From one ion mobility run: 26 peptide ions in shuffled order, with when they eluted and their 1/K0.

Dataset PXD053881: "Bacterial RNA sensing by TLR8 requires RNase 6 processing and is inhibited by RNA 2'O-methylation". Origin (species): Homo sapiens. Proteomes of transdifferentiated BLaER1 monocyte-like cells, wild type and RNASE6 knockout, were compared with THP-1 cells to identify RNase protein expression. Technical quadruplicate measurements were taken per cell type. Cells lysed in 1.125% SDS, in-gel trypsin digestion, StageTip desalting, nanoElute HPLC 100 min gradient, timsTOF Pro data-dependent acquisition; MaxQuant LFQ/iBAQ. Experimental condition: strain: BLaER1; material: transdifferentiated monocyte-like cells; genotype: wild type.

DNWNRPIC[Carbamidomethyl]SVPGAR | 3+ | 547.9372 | 39.0 min | 0.821
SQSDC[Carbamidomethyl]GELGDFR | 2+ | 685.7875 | 32.3 min | 0.939
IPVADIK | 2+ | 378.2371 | 23.9 min | 0.715
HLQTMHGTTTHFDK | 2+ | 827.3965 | 8.2 min | 1.085
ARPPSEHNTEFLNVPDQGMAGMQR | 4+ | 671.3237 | 50.8 min | 0.885
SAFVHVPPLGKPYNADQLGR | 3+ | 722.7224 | 57.1 min | 0.915
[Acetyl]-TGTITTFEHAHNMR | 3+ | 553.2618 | 32.4 min | 0.829
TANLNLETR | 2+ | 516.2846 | 21.8 min | 0.854
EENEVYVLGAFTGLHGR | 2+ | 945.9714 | 74.6 min | 1.205
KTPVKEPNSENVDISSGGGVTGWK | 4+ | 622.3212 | 39.4 min | 0.913
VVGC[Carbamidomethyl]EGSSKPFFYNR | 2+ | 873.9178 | 36.1 min | 1.088
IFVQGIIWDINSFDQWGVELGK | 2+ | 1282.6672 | 95.2 min | 1.331
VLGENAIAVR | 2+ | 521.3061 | 36.5 min | 0.862
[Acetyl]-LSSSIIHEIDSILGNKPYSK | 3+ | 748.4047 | 89.0 min | 0.949
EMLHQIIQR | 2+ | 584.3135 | 29.8 min | 0.902
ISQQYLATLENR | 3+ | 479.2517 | 53.2 min | 0.754
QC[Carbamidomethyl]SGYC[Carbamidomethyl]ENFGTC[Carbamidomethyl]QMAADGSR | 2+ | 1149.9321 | 40.7 min | 1.196
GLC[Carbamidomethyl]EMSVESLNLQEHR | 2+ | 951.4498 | 58.7 min | 1.199
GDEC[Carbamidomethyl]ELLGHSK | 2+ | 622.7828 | 15.7 min | 0.928
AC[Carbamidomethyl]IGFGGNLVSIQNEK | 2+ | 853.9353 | 66.0 min | 1.069
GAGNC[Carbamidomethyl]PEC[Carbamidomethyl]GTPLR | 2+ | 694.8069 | 16.0 min | 0.949
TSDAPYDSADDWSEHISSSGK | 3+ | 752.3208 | 47.5 min | 0.891
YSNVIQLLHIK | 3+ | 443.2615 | 69.3 min | 0.777
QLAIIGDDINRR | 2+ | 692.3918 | 41.4 min | 1.011
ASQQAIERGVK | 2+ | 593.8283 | 10.1 min | 0.943
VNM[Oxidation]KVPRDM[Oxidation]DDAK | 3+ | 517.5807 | 20.3 min | 0.806